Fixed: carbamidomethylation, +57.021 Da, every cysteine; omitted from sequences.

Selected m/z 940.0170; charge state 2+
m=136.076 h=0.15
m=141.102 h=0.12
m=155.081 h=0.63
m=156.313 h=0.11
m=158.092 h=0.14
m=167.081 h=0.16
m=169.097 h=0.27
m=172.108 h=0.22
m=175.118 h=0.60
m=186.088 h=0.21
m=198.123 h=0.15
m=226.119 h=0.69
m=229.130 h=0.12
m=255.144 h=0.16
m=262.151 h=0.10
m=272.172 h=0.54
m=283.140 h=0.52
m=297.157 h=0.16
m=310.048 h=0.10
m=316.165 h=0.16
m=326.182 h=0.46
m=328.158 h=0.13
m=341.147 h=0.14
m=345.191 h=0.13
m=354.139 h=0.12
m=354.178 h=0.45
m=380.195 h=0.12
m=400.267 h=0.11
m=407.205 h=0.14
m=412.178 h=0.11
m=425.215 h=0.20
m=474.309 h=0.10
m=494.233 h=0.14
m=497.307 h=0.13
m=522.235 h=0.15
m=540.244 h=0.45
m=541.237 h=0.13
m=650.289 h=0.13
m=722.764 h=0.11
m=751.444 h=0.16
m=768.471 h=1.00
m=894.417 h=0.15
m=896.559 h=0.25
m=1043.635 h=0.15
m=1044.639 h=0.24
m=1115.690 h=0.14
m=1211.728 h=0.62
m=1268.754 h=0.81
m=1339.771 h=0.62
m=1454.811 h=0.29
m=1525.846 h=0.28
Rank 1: PGAGAADAGPAFKPASLKPR (confidence 99%)
Modified residues: none; Calculated monoisotopic mass: 1878.0112 Da; Precursor error: +4.4 ppm; Share of listed intensity explained: 81%; Taxon: Chlamydomonas reinhardtii; Cleavage: one end was not made by the enzyme; Order taken from the database: P1-G2, P10-A11, P14-L17
Fragment annotation: 141.102 internal PA-CO; 155.081 b2; 158.092 y1-NH3; 169.097 internal PA; 175.118 y1; 186.088 internal GAG; 198.123 a3; 226.119 b3; 255.144 y2-NH3; 272.172 y2; 283.140 b4; 297.157 internal AGPA; 316.165 internal PAF; 326.182 a5; 341.147 internal DAGP; 354.178 b5; 400.267 y3; 407.205 b6-H2O; 425.215 b6; 497.307 internal PASLK; 522.235 b7-H2O; 540.244 b7; 650.289 b9-H2O; 751.444 y7-NH3; 768.471 y7; 896.559 y8; 1043.635 y9; 1211.728 y11; 1268.754 y12; 1339.771 y13; 1454.811 y14; 1525.846 y15

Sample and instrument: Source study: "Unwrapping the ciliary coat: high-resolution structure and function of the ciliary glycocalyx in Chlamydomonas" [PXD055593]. The sample originates from Chlamydomonas reinhardtii. Cleaved with trypsin. Fragment spectra were generated by HCD and measured on Q Exactive HF.